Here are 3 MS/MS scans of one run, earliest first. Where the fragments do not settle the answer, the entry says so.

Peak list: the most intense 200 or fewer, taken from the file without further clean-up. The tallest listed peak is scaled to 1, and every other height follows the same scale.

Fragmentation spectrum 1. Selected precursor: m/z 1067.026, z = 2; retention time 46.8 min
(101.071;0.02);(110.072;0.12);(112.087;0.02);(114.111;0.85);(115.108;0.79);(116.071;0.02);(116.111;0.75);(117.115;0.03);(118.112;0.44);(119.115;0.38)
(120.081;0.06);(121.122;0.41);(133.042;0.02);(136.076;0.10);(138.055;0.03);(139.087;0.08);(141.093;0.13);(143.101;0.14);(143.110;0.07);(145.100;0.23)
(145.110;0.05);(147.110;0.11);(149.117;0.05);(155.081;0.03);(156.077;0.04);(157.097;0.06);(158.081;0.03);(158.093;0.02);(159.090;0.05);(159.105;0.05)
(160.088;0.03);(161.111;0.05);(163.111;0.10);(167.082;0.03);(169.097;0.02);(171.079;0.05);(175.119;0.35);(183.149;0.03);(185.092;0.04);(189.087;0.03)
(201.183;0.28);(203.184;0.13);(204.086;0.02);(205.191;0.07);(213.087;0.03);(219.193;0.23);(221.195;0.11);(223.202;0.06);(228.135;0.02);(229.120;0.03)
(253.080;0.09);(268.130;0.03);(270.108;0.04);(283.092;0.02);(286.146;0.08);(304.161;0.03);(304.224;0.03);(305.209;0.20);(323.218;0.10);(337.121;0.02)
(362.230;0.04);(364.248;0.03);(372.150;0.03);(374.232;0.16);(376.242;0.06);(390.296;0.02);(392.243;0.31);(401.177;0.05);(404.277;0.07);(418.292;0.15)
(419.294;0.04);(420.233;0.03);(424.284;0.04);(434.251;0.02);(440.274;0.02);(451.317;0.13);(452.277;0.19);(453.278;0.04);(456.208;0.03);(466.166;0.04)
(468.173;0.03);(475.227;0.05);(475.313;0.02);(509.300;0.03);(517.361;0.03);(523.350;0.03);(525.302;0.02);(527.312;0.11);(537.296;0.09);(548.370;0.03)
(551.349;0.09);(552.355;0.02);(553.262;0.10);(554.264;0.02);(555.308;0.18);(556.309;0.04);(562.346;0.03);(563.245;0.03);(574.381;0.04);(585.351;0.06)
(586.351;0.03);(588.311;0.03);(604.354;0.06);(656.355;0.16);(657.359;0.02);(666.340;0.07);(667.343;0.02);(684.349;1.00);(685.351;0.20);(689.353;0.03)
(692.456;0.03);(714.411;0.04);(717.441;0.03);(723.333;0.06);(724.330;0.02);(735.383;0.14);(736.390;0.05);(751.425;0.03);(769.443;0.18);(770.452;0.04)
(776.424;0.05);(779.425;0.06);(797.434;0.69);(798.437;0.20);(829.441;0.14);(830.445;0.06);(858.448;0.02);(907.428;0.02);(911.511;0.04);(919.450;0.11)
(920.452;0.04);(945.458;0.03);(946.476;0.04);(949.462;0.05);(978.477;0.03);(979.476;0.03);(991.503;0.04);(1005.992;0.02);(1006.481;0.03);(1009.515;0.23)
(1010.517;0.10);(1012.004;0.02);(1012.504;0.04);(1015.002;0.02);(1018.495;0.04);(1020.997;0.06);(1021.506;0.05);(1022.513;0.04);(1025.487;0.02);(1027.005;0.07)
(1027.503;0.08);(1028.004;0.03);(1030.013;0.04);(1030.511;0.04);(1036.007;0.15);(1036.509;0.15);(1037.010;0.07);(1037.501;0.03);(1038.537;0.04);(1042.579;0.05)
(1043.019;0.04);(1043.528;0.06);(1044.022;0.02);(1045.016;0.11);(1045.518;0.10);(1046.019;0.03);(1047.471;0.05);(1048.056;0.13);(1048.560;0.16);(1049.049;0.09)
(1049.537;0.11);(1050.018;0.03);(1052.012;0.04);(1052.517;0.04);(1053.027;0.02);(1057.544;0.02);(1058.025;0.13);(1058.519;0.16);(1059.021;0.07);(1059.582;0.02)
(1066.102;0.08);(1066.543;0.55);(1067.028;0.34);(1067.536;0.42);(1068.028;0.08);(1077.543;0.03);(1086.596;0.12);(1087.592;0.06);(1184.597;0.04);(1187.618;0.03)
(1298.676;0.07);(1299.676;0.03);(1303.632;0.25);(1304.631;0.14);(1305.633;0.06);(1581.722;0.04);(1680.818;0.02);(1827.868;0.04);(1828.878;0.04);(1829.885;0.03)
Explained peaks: 175.119 -> y1 | 735.383 -> y7 | 907.428 -> y9 | 978.477 -> y10 | 1077.543 -> y11 | 1303.632 -> y13 | 1581.722 -> y15 | 452.277 -> b1 | 551.349 -> b2 | 714.411 -> b3 | 829.441 -> b4 | 158.093 -> y1-NH3 | 424.284 -> a1 | 523.350 -> a2 | 1058.025 -> parent-NH3²⁺ | 1066.543 -> parent²⁺ | 112.087 -> Imm-R-NH3 | 136.076 -> Imm-Y | 114.111 -> reporter ion | 115.108 -> reporter ion | 116.111 -> reporter ion | 117.115 -> reporter ion | 118.112 -> reporter ion | 119.115 -> reporter ion | 121.122 -> reporter ion | 453.278 -> b1 iso1 | 552.355 -> b2 iso1 | 736.390 -> y7 iso1 | 830.445 -> b4 iso1 | 979.476 -> y10 iso1 | 1058.519 -> parent-NH3²⁺ iso1 | 1059.021 -> parent-NH3²⁺ iso2 | 1304.631 -> y13 iso1 | 1305.633 -> y13 iso2
Matches:
1. [iTRAQ8plex]-FVYDPEVAGDGMSVVSR with an M+1 precursor [low]

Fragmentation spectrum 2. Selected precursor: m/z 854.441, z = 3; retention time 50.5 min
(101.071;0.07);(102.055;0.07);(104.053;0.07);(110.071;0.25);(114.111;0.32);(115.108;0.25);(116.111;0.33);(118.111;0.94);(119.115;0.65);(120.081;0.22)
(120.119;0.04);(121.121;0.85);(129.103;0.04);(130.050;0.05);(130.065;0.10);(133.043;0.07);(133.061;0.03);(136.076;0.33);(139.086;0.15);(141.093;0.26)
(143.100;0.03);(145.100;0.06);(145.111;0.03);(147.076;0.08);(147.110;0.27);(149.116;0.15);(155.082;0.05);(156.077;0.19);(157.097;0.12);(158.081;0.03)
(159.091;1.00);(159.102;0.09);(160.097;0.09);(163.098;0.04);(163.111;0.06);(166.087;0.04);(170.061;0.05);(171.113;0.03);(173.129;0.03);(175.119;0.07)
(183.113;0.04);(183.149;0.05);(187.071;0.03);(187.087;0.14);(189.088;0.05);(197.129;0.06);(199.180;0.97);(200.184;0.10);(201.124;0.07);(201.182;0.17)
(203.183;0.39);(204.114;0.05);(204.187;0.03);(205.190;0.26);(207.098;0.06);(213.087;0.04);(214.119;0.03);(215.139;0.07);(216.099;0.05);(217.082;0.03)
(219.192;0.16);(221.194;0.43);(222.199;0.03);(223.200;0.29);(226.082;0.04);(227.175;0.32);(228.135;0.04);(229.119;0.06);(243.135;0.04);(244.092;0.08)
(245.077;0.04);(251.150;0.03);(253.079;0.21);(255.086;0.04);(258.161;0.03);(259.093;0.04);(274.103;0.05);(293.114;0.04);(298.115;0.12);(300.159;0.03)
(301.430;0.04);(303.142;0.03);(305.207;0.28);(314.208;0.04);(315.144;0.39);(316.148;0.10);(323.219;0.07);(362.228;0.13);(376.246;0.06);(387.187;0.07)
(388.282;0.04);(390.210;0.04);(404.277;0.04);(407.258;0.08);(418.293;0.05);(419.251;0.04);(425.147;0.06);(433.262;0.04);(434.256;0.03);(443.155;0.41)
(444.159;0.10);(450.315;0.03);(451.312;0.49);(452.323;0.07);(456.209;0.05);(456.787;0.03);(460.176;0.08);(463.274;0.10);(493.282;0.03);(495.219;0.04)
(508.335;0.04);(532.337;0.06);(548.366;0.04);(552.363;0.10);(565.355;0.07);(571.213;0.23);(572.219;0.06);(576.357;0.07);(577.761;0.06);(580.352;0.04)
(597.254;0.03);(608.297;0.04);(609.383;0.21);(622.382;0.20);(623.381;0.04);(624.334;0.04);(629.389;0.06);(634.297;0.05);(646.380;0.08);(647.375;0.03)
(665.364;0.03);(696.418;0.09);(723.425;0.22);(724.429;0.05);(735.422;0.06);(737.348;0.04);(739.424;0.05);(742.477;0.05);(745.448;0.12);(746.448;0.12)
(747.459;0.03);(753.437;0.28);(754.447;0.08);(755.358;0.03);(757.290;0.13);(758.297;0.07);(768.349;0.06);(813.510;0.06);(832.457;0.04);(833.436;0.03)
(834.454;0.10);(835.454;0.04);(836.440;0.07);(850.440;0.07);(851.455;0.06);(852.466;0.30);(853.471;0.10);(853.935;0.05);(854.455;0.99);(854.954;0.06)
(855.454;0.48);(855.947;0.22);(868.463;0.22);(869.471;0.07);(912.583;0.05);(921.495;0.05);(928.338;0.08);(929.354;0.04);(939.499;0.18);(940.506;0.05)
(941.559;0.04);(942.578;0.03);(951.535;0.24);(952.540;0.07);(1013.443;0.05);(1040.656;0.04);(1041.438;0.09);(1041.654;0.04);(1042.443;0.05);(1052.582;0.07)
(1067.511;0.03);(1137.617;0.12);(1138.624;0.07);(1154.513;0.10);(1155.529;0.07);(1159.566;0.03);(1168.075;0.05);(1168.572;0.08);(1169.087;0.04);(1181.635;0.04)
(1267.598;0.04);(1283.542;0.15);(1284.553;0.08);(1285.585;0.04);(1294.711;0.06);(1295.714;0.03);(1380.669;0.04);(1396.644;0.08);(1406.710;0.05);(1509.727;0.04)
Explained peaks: 451.312 -> y1 | 552.363 -> y2 | 609.383 -> y3 | 696.418 -> y4 | 753.437 -> y5 | 868.463 -> y6 | 939.499 -> y7 | 1052.582 -> y8 | 1181.635 -> y9 | 1294.711 -> y10 | 1168.075 -> y19²⁺ | 227.175 -> b2 | 314.208 -> b3 | 1154.513 -> b10 | 577.761 -> b10²⁺ | 1267.598 -> b11 | 634.297 -> b11²⁺ | 1380.669 -> b12 | 1509.727 -> b13 | 755.358 -> b13²⁺ | 735.422 -> y5-H2O | 921.495 -> y7-H2O | 1159.566 -> y19-NH3²⁺ | 199.180 -> a2 | 244.092 -> int. ADG | 274.103 -> int. SDA | 316.148 -> int. ISD | 387.187 -> int. ISDA | 495.219 -> int. LDEH | 102.055 -> Imm-E | 110.071 -> Imm-H | 133.043 -> Imm-C(cam) | 114.111 -> reporter ion | 115.108 -> reporter ion | 116.111 -> reporter ion | 118.111 -> reporter ion | 119.115 -> reporter ion | 120.119 -> reporter ion | 121.121 -> reporter ion | 200.184 -> a2 iso1 | 754.447 -> y5 iso1 | 869.471 -> y6 iso1 | 940.506 -> y7 iso1 | 1168.572 -> y19²⁺ iso1 | 1295.714 -> y10 iso1
Matches:
1. IISDAC[Carbamidomethyl]LDEHLLELADGSGTK[iTRAQ8plex] [very high]
Order not shown by the fragments: D4-H10

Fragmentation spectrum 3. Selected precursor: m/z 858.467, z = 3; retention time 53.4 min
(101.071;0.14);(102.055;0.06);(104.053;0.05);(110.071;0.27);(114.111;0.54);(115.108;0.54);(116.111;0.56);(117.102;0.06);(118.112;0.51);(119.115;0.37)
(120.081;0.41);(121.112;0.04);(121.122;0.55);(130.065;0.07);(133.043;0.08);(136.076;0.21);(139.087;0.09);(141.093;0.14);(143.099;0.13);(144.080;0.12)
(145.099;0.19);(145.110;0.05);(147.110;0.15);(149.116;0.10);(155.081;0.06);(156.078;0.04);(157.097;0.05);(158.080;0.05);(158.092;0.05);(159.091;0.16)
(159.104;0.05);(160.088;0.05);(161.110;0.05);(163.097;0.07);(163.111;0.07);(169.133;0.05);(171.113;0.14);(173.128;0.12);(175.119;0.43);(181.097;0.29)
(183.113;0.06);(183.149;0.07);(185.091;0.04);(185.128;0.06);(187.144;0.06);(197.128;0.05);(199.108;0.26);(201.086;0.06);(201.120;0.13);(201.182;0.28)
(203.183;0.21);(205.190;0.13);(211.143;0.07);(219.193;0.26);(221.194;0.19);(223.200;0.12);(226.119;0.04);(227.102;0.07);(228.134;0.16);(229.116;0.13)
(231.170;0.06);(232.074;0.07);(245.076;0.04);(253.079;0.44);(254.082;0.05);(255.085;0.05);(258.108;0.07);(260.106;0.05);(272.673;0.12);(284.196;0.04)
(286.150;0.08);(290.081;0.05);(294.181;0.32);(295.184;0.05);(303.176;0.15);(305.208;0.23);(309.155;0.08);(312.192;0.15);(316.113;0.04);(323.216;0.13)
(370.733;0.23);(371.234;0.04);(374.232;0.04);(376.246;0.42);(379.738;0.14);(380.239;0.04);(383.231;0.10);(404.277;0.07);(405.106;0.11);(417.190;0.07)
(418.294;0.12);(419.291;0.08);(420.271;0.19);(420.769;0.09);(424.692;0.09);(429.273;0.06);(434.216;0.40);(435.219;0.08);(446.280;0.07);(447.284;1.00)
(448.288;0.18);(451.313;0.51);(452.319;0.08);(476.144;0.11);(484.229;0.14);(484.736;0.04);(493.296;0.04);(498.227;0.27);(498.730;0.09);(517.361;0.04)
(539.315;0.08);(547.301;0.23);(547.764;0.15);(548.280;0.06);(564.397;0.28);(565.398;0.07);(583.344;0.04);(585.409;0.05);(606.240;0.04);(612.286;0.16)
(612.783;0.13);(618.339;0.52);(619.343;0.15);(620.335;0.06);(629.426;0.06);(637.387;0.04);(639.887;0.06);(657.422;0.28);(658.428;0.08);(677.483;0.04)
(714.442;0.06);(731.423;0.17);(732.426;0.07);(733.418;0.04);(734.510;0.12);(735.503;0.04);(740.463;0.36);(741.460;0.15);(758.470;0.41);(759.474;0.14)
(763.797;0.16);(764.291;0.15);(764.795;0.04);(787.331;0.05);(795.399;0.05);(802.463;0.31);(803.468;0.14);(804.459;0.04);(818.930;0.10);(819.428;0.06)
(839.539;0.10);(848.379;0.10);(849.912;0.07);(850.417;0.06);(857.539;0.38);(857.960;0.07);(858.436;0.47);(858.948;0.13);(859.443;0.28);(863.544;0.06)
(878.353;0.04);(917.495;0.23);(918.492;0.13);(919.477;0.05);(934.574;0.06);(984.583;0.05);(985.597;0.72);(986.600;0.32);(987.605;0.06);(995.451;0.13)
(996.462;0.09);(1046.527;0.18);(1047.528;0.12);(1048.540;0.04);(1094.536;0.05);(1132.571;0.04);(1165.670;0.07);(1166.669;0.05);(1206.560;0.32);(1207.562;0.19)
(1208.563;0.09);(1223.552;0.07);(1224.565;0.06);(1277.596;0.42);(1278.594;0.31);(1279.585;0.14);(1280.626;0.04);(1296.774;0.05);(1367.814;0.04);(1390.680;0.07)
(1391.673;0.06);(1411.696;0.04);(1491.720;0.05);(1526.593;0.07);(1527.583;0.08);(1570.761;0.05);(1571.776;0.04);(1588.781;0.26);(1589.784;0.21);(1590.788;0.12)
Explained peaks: 175.119 -> y1 | 303.176 -> y2 | 434.216 -> y3 | 547.301 -> y4 | 618.339 -> y5 | 731.423 -> y6 | 802.463 -> y7 | 1046.527 -> y9 | 1206.560 -> y10 | 1277.596 -> y11 | 1390.680 -> y12 | 1491.720 -> y13 | 1588.781 -> y14 | 376.246 -> b1 | 447.284 -> b2 | 657.422 -> b4 | 758.470 -> b5 | 985.597 -> b7 | 1296.774 -> b10 | 1367.814 -> b11 | 158.092 -> y1-NH3 | 286.150 -> y2-NH3 | 417.190 -> y3-NH3 | 1570.761 -> y14-H2O | 849.912 -> y15-H2O²⁺ | 429.273 -> b2-H2O | 740.463 -> b5-H2O | 419.291 -> a2 | 629.426 -> a4 | 171.113 -> int. PT-CO | 181.097 -> int. PT-H2O | 183.149 -> int. PL-CO | 185.128 -> int. IA | 199.108 -> int. PT | 211.143 -> int. PL | 226.119 -> int. QP | 228.134 -> int. VQ | 232.074 -> int. AC[Carbamidomethyl] | 245.076 -> int. ED | 260.106 -> int. MQ | 290.081 -> int. C[Carbamidomethyl]E | 294.181 -> int. PLT-H2O | 312.192 -> int. PLT | 316.113 -> int. EDA | 383.231 -> int. APLT | 405.106 -> int. C[Carbamidomethyl]ED | 476.144 -> int. AC[Carbamidomethyl]ED | 539.315 -> int. PLTVQ | 101.071 -> Imm-Q | 102.055 -> Imm-E | 104.053 -> Imm-M | 133.043 -> Imm-C(cam) | 114.111 -> reporter ion | 115.108 -> reporter ion | 116.111 -> reporter ion | 117.102 -> reporter ion | 118.112 -> reporter ion | 119.115 -> reporter ion | 121.112 -> reporter ion | 121.122 -> reporter ion | 295.184 -> int. PLT-H2O iso1 | 435.219 -> y3 iso1 | 448.288 -> b2 iso1 | 619.343 -> y5 iso1 | 658.428 -> b4 iso1 | 732.426 -> y6 iso1 | 741.460 -> b5-H2O iso1 | 759.474 -> b5 iso1 | 803.468 -> y7 iso1 | 850.417 -> y15-H2O²⁺ iso1 | 986.600 -> b7 iso1 | 987.605 -> b7 iso2 | 1047.528 -> y9 iso1 | 1048.540 -> y9 iso2 | 1207.562 -> y10 iso1 | 1208.563 -> y10 iso2 | 1278.594 -> y11 iso1 | 1391.673 -> y12 iso1 | 1571.776 -> y14-H2O iso1 | 1589.784 -> y14 iso1 | 1590.788 -> y14 iso2
Matches:
1. [iTRAQ8plex]-AAPLTVQPTIAC[Carbamidomethyl]EDAIAIMQR [very high]
Order not shown by the fragments: P3-L4, V6-Q7, E13-D14

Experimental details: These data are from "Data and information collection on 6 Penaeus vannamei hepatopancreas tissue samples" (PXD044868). Species sampled: Penaeus vannamei. Recorded for this sample: material: hepatopancreas; treatment: white spot syndrome virus infection; time: 12 h post infection. Peptides were produced with trypsin as the protease. The instrument in this experiment was Q Exactive HF.